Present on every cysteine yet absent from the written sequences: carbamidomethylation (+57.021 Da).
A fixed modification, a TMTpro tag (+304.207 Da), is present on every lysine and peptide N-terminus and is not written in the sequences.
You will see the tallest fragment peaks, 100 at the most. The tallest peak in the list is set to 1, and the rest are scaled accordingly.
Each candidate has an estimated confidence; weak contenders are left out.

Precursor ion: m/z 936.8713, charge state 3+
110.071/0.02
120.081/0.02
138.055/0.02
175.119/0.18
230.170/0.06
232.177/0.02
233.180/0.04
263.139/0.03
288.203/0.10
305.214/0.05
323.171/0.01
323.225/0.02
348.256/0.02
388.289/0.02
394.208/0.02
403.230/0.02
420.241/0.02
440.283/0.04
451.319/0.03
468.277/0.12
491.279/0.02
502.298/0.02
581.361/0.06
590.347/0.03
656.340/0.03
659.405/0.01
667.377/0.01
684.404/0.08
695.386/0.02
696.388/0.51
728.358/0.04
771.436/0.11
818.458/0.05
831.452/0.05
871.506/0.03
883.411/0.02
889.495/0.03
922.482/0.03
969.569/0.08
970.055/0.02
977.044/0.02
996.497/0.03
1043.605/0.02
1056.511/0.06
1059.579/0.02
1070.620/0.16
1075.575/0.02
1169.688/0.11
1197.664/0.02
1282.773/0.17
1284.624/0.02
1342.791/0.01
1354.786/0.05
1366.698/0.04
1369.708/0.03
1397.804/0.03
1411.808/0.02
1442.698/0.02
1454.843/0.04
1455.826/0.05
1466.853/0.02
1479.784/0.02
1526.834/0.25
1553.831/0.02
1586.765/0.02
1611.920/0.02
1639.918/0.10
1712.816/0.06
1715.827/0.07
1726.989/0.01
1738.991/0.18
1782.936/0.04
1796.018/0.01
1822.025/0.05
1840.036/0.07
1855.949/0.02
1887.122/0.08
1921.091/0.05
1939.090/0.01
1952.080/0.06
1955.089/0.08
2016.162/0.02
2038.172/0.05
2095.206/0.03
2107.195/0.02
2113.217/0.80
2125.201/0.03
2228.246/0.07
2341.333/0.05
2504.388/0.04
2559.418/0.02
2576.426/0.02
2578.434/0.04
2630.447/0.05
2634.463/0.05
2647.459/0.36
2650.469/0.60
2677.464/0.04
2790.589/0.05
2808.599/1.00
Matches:
- YIDPEKGDIVTVVSPALLDR, confident
Modifications: only the fixed ones; Chemical formula: C115[13C]14H212N26[15N]4O38; Calculated mass: 2807.5930 Da; Mass error: -0.3 ppm; Intensity explained: 63%; Bond coverage: 16 of 19; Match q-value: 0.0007; Organism: Rattus norvegicus; Measured neutral mass: 2807.592 Da
Assigned peaks:
| m/z | ion |
|---|---|
| 175.119 | y1 |
| 403.230 | y3 |
| 684.404 | y6 |
| 771.436 | y7 |
| 969.569 | y9 |
| 1070.620 | y10 |
| 1169.688 | y11 |
| 1282.773 | y12 |
| 1397.804 | y13 |
| 1887.122 | y15 |
| 2016.162 | y16 |
| 2113.217 | y17 |
| 2228.246 | y18 |
| 2341.333 | y19 |
| 468.277 | b1 |
| 581.361 | b2 |
| 696.388 | b3 |
| 922.482 | b5 |
| 1354.786 | b6 |
| 1411.808 | b7 |
| 1526.834 | b8 |
| 1639.918 | b9 |
| 1738.991 | b10 |
| 1840.036 | b11 |
| 1939.090 | b12 |
| 970.055 | b12²⁺ |
| 2038.172 | b13 |
| 2125.201 | b14 |
| 667.377 | y6-NH3 |
| 2095.206 | y17-H2O |
| 1822.025 | b11-H2O |
| 1921.091 | b12-H2O |
| 2107.195 | b14-H2O |
| 440.283 | a1 |
| 1611.920 | a9 |
| 2808.599 | precursor |
| 659.405 | int(PEK) |
| 831.452 | int(PEKGD) |
| 305.214 | cleaved tag |

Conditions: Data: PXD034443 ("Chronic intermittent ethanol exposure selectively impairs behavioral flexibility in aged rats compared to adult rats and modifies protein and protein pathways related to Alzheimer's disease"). Organism of origin: Rattus norvegicus. Digestion: trypsin. The spectra were recorded on Q Exactive HF.